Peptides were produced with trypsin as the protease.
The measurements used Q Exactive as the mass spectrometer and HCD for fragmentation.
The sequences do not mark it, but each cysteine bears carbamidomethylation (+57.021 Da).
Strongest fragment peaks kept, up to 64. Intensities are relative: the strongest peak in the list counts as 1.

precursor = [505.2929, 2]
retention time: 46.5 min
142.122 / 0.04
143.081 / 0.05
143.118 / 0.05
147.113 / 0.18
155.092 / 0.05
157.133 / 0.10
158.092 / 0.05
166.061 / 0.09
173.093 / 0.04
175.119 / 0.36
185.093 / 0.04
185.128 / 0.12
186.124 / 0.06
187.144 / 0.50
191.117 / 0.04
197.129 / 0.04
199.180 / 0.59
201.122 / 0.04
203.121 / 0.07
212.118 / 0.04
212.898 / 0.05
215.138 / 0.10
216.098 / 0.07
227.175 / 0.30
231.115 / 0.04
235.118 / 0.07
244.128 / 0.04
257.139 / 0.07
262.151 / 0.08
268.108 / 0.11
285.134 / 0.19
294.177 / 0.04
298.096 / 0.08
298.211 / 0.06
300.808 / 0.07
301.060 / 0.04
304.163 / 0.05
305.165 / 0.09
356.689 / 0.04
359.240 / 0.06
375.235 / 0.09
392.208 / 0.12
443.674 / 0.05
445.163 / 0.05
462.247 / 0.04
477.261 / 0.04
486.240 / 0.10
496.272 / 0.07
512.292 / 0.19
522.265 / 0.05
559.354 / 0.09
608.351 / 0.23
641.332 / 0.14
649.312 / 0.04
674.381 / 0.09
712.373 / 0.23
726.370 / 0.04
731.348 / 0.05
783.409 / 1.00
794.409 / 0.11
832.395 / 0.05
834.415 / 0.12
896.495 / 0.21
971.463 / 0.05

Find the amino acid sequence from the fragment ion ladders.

With a charge of 2+, the precursor at m/z 505.2929 amounts to 1008.571 Da as a neutral molecule.

y ladder (C-terminus first), start = water + proton (19.018):
y1 175.119: +156.101 = R
y2 262.151: +87.032 = S
y3 375.235: +113.084 = L/I
y4 512.292: +137.057 = H
y5 641.332: +129.040 = E
y6 712.373: +71.041 = A
y7 783.409: +71.036 = A
y8 896.495: +113.086 = L/I
From the final y ion to the whole peptide (MH+): 113.08 = L/I

b series, N-terminal residue first, counted from a proton (1.007):
b2 227.175: +226.168 = a gap consistent with L/I + L/I
b3 298.211: +71.036 = A

ILAAEHLSR, calculated mass 1008.572 Da, is the peptide that was matched. The steps do not tell L from I, so the letters chosen there are not shown by the ladders.

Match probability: 99%
Fragment matches: 175.119 -> y(1); 262.151 -> y(2); 375.235 -> y(3); 512.292 -> y(4); 641.332 -> y(5); 712.373 -> y(6); 356.689 -> y(6)^2; 783.409 -> y(7); 392.208 -> y(7)^2; 896.495 -> y(8); 227.175 -> b(2); 298.211 -> b(3); 158.092 -> y(1)-NH3; 199.180 -> a(2); 143.081 -> int(AA); 157.133 -> int(LA-CO); 185.128 -> int(LA); 201.122 -> int(LS)